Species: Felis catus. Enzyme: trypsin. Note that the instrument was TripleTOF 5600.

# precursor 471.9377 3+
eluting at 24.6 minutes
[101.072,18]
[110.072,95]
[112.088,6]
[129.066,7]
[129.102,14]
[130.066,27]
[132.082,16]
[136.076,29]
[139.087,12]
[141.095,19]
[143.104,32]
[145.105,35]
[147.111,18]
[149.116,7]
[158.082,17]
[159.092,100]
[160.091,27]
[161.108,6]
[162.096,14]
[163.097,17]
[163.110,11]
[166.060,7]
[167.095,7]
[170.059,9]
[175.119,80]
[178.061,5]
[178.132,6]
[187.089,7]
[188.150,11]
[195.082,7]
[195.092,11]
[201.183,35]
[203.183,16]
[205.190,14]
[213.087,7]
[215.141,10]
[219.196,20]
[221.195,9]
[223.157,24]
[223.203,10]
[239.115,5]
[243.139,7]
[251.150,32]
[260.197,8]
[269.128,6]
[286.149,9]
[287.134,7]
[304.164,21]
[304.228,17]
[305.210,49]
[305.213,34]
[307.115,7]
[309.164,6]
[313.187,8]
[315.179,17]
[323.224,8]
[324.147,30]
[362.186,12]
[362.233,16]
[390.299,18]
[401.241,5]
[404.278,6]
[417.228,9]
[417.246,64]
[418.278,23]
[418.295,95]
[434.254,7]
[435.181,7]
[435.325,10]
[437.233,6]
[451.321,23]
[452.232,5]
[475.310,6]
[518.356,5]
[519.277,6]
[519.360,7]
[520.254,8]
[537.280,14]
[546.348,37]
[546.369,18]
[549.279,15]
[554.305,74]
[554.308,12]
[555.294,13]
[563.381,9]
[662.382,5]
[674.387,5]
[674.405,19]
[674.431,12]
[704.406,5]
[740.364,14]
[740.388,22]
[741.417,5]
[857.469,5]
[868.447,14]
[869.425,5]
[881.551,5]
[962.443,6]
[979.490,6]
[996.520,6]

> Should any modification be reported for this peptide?
Yes. To report: an iTRAQ 8-plex tag on the N-terminus.

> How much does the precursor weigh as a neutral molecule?
Result 1412.791 Da; calc: (m/z − 1.00728) × 3.

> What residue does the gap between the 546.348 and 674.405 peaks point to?
A residue mass of 128.059, that of glutamine (Q), matches the observed gap of 128.057.

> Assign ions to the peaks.
y(1)+ = 175.119 | y(2)+ = 304.164 | y(3)+ = 417.246 | y(4)+ = 554.305 | y(5)+ = 740.388 | y(6)+ = 868.447 | y(7)+ = 996.520 | b(1)+ = 418.295 | b(2)+ = 546.348 | b(3)+ = 674.405 | y(2)-H2O+ = 286.149 | y(2)-NH3+ = 287.134 | y(4)-NH3+ = 537.280 | y(5)-NH3++ = 362.186 | y(7)-NH3+ = 979.490 | a(1)+ = 390.299 | a(2)+ = 518.356 | internal WHL = 437.233 | imm(Q) = 101.072 | imm(H) = 110.072 | imm(R-NH3) = 112.088 | imm(W) = 159.092 | cleaved tag = 305.213

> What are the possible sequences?
1) [iTRAQ8plex]-LQQWHLER - 0.90

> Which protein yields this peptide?
Mitochondrial ribosomal protein S27 (MRPS27, A0ABI7Y8N7), residues 353 to 360.